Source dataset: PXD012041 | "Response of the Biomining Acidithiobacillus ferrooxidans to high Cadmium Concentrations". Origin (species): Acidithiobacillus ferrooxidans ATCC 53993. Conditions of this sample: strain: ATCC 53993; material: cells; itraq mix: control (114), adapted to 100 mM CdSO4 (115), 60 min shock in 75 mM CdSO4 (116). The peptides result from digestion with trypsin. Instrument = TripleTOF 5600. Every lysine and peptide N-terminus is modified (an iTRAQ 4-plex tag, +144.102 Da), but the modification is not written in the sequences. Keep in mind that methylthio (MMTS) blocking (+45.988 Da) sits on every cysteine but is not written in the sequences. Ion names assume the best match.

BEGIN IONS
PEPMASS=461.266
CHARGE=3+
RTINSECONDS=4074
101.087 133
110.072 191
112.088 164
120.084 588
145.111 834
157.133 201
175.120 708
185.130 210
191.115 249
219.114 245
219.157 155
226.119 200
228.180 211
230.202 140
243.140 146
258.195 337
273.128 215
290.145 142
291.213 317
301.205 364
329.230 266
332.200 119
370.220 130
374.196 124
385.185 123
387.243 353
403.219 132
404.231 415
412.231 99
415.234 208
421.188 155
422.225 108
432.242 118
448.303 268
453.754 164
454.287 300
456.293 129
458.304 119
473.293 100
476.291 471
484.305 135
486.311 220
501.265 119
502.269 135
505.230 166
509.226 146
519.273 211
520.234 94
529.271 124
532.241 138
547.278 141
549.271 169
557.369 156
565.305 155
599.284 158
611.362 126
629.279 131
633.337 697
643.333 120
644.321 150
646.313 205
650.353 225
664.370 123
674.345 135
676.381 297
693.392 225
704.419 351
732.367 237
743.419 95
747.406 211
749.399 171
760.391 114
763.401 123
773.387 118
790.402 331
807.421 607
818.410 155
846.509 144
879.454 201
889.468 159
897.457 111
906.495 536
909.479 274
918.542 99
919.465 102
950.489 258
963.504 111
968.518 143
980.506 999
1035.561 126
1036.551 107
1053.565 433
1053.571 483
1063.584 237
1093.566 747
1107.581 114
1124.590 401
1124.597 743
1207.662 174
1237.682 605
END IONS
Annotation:
112.09 R-17 immonium
145.11 cleaved tag
175.12 y1
230.20 a1
258.20 b1
290.15 y2
329.23 b2
421.19 y3
448.30 a3
453.75 y6(2+)
476.29 b3
519.27 int(KMD)
693.39 y4
790.40 y5-17
807.42 y5
889.47 y6-17
906.50 y6
1035.56 y7-18
1036.55 y7-17
1053.57 y7
1107.58 y8-17
1124.60 y8
1207.66 b8
Best candidate: IAFVNKMDR (99%)
Share of listed intensity explained: 31%; Backbone bonds with an ion: 8 of 8; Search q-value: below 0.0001; Protein: Elongation factor G (fusA, B5ELX6); Residues: 138-146; Organism: Acidithiobacillus ferrooxidans; Observed mass: 1380.776 Da